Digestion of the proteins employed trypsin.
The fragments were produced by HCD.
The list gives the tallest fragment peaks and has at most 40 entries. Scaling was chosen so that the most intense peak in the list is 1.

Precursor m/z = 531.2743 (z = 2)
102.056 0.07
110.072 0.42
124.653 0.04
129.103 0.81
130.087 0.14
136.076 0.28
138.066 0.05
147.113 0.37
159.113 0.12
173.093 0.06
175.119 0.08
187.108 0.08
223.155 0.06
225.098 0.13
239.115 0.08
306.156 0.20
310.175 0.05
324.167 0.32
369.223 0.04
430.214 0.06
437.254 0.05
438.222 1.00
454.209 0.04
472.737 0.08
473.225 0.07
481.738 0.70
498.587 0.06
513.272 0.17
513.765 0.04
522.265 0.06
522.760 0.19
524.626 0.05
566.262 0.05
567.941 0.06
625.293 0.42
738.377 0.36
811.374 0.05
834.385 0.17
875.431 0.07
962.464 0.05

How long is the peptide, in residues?
Residue count: 9.

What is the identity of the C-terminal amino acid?
K, that is, lysine.

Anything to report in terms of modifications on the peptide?
No.

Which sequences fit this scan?
1. VSHINSNYK (0.99)

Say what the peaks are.
110.072 [immonium H], 129.103 [y1-H2O+], 130.087 [y1-NH3+], 136.076 [immonium Y], 147.113 [y1+], 159.113 [a2+], 187.108 [b2+], 225.098 [internal SH], 306.156 [b3-H2O+], 310.175 [y2+], 324.167 [b3+], 437.254 [b4+], 438.222 [y7++], 472.737 [y8-H2O++], 473.225 [y8-NH3++], 481.738 [y8++], 522.265 [parent-H2O++], 522.760 [parent-NH3++], 625.293 [y5+], 738.377 [y6+], 875.431 [y7+], 962.464 [y8+]